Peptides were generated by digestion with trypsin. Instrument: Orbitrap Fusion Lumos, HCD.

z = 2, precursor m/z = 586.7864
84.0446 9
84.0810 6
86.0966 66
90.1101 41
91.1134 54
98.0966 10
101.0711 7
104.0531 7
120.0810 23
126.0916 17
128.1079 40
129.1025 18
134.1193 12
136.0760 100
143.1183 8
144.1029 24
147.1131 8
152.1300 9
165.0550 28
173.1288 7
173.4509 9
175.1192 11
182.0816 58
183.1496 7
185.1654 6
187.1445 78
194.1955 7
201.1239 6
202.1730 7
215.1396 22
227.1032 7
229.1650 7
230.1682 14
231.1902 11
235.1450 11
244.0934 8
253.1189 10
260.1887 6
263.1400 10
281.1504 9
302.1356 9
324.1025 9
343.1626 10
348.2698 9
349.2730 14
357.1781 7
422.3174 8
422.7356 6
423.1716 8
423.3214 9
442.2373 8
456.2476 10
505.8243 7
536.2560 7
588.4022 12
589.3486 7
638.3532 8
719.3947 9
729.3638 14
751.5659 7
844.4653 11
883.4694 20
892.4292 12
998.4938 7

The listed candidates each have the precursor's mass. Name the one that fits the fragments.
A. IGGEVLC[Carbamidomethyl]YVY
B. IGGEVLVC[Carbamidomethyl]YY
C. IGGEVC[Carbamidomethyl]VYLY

The answer is A. b and y ions matched: 6 for A, 3 for B and 3 for C.

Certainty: 0.99
Peak assignments: Imm-E-H2O at 84.0446, Imm-L/I at 86.0966, Imm-Y at 136.0760, a2 at 143.1183, y1 at 182.0816, int. GGE at 244.0934, y2-H2O at 263.1400, y2 at 281.1504, int. GGEV at 343.1626, b4 at 357.1781, int. C[Carbamidomethyl]YV at 423.1716, b5 at 456.2476, int. VLC[Carbamidomethyl]Y at 536.2560, b7 at 729.3638, b8 at 892.4292